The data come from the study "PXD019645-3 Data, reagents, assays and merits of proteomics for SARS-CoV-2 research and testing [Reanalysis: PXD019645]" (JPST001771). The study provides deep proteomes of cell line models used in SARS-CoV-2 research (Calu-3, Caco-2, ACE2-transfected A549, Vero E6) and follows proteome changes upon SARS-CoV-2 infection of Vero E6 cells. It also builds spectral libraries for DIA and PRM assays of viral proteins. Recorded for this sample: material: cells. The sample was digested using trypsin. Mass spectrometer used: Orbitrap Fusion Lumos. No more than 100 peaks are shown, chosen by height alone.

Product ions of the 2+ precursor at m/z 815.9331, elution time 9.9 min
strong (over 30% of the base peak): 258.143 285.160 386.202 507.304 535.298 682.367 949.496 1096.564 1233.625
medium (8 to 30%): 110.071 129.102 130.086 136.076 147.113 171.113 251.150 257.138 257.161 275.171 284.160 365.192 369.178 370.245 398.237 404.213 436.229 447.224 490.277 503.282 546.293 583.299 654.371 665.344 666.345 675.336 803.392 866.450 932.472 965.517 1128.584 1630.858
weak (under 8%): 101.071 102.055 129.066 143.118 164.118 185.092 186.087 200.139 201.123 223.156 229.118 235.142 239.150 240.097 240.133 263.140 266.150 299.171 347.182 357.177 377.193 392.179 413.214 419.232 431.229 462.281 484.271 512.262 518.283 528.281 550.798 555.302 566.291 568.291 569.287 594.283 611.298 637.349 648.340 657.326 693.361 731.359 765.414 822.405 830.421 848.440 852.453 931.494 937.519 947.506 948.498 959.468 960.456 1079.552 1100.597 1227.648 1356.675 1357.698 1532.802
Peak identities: 949.496 is y8; 682.367 is b6; 535.298 is b5; 507.304 is a5; 1096.564 is y9; 258.143 is y2-NH3; 386.202 is y3-H2O; 1233.625 is y10; 1128.584 is b10; 110.071 is imm(H); 1630.858 is parent; 654.371 is a6; 965.517 is b9; 666.345 is y5; 136.076 is imm(Y); 129.102 is y1-H2O; 257.161 is a3; 275.171 is y2; 447.224 is internal-PSVY; 503.282 is y4; 147.113 is y1; 404.213 is y3; 171.113 is b2; 675.336 is internal-PSVYVE; 370.245 is a4; 398.237 is b4; 546.293 is internal-PSVYV; 866.450 is b8; 365.192 is internal-NLH; 130.086 is y1-NH3; 932.472 is y8-NH3; 665.344 is b6-NH3; 284.160 is internal-PSV; 436.229 is internal-ANLH; 251.150 is internal-LH; 263.140 is internal-VY; 1227.648 is b11; 266.150 is internal-PSV-H2O; 512.262 is internal-NLHF; 947.506 is b9-H2O; 852.453 is y7; 765.414 is y6; 143.118 is a2; 931.494 is y8-H2O; 848.440 is b8-H2O; 101.071 is imm(Q); 235.142 is internal-VY-CO; 229.118 is internal-VE; 937.519 is a9; 948.498 is b9-NH3; 392.179 is internal-YVE; 186.087 is internal-AN; 185.092 is internal-PS; 357.177 is internal-VEQ; 431.229 is internal-FPSV; 648.340 is y5-H2O; 102.055 is imm(E); 223.156 is internal-LH-CO; 299.171 is internal-ANL; 201.123 is internal-VE-CO
Best candidate: VANLHFPSVYVEQK
Reliability: high
Chemical formula: C76H115N19O21
Intensity explained: 79%
Bond coverage: 11 of 13
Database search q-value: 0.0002
Order not fixed by the main ion series: V1-A2, N3-L4